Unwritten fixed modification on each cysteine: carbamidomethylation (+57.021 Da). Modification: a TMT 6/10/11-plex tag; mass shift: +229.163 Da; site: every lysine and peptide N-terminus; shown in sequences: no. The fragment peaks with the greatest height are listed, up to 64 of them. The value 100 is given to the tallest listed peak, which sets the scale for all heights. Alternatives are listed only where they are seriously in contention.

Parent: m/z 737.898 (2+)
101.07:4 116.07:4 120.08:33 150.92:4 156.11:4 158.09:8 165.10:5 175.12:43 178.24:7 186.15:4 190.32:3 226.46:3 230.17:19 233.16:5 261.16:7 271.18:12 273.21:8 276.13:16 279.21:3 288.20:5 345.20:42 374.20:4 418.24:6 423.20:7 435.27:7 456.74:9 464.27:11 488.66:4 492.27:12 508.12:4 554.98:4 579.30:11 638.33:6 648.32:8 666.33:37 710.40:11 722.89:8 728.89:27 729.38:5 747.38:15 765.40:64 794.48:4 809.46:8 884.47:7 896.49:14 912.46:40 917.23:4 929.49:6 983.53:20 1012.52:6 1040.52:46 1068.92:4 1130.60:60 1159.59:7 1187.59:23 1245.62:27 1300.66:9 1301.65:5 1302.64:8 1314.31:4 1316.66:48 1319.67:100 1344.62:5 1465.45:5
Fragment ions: y1 +R 175.12, y2 +L 288.20, y3 +F 435.27, y5 +FQ 710.40, y6 +V 809.46, y7 +S 896.49, y8 +S 983.53, y9 +F 1130.60, b1 +D 345.20, b2 +F 492.27, b3 +S 579.30, b4 +S 666.33, b5 +V 765.40, b6 +F 912.46, b7 +Q 1040.52, b8 +F 1187.59, b9 +L 1300.66, y1-NH3 158.09, y2-NH3 271.18, y3-NH3 418.24, b4-H2O 648.32, b5-H2O 747.38, a2 464.27, a4 638.33, a6 884.47, a7 1012.52, a8 1159.59, prec-H2O(2+) 728.89, prec-NH3(2+) 729.38, internal FL-CO 233.16, internal FL 261.16, internal FQ 276.13, internal FQF 423.20, imm(Q) 101.07, imm(F) 120.08, whole tag 230.17
Best match: DFSSVFQFLR - 0.99
Intensity explained: 69%
Backbone bonds with an ion: 9 of 9
Stretches of unproven order: none

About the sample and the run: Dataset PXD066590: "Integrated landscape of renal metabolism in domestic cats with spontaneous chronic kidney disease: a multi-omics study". This one is from Felis catus. Sample details: material: kidney medulla. Digest: trypsin. The mass spectrometer used for acquisition was Orbitrap Fusion Lumos.